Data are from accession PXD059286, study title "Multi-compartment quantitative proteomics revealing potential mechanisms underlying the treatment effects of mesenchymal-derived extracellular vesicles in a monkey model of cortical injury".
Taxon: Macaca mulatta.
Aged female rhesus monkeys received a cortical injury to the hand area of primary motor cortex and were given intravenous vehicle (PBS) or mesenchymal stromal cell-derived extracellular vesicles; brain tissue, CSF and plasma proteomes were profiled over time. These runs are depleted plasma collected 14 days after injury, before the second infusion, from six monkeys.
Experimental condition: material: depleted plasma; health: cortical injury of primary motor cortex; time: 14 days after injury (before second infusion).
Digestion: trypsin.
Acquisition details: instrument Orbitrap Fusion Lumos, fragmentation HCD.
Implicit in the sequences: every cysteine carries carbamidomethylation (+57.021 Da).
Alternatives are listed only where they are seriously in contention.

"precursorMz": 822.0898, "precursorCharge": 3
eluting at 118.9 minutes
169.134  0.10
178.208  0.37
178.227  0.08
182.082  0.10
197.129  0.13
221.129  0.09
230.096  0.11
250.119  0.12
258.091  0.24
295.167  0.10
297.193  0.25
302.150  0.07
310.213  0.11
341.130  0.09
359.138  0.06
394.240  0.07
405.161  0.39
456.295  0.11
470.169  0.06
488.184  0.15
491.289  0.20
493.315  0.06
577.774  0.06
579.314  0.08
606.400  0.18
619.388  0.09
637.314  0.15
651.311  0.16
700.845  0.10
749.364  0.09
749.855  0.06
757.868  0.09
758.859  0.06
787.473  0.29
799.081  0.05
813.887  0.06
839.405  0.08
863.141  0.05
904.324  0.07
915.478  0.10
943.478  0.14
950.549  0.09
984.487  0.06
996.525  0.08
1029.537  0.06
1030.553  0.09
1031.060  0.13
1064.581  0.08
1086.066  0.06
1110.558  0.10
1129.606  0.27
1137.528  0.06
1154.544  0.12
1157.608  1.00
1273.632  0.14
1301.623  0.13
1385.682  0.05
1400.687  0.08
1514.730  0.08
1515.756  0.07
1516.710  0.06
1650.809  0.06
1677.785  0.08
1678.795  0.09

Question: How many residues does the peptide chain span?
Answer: It contains 21 residues.

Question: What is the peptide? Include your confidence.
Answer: CPFPLRPDNGFVNYPAKPVLY
Certainty: confident, 99%

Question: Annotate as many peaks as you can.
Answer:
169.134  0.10 [unknown]
178.208  0.37 [unknown]
178.227  0.08 [unknown]
182.082  0.10 [y1]
197.129  0.13 [unknown]
221.129  0.09 [unknown]
230.096  0.11 [a2]
250.119  0.12 [unknown]
258.091  0.24 [b2]
295.167  0.10 [y2]
297.193  0.25 [internal PAK]
302.150  0.07 [unknown]
310.213  0.11 [internal PVL]
341.130  0.09 [unknown]
359.138  0.06 [unknown]
394.240  0.07 [y3]
405.161  0.39 [b3]
456.295  0.11 [unknown]
470.169  0.06 [unknown]
488.184  0.15 [unknown]
491.289  0.20 [y4]
493.315  0.06 [internal PAKPV]
577.774  0.06 [b10²⁺]
579.314  0.08 [unknown]
606.400  0.18 [internal PAKPVL]
619.388  0.09 [y5]
637.314  0.15 [unknown]
651.311  0.16 [b11²⁺]
700.845  0.10 [b12²⁺]
749.364  0.09 [unknown]
749.855  0.06 [unknown]
757.868  0.09 [b13²⁺]
758.859  0.06 [unknown]
787.473  0.29 [y7]
799.081  0.05 [unknown]
813.887  0.06 [unknown]
839.405  0.08 [b14²⁺]
863.141  0.05 [unknown]
904.324  0.07 [unknown]
915.478  0.10 [unknown]
943.478  0.14 [unknown]
950.549  0.09 [y8]
984.487  0.06 [unknown]
996.525  0.08 [unknown]
1029.537  0.06 [unknown]
1030.553  0.09 [y18²⁺]
1031.060  0.13 [y18²⁺ isotope]
1064.581  0.08 [y9]
1086.066  0.06 [unknown]
1110.558  0.10 [unknown]
1129.606  0.27 [unknown]
1137.528  0.06 [b10-NH3]
1154.544  0.12 [b10]
1157.608  1.00 [unknown]
1273.632  0.14 [unknown]
1301.623  0.13 [b11]
1385.682  0.05 [unknown]
1400.687  0.08 [b12]
1514.730  0.08 [b13]
1515.756  0.07 [unknown]
1516.710  0.06 [unknown]
1650.809  0.06 [unknown]
1677.785  0.08 [b14]
1678.795  0.09 [b14 isotope]

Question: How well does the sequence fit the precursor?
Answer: The m/z should be 822.0876 in theory, so the error is +2.7 ppm.

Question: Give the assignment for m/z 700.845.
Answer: m/z 700.845 is labelled b12²⁺, which refers to the first 12 residues (CPFPLRPDNGFV), charge 2+.

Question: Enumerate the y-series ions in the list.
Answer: y1, y2, y3, y4, y5, y7, y8, y9 and y18.

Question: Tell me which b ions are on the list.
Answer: b2, b3, b10, b11, b12, b13 and b14.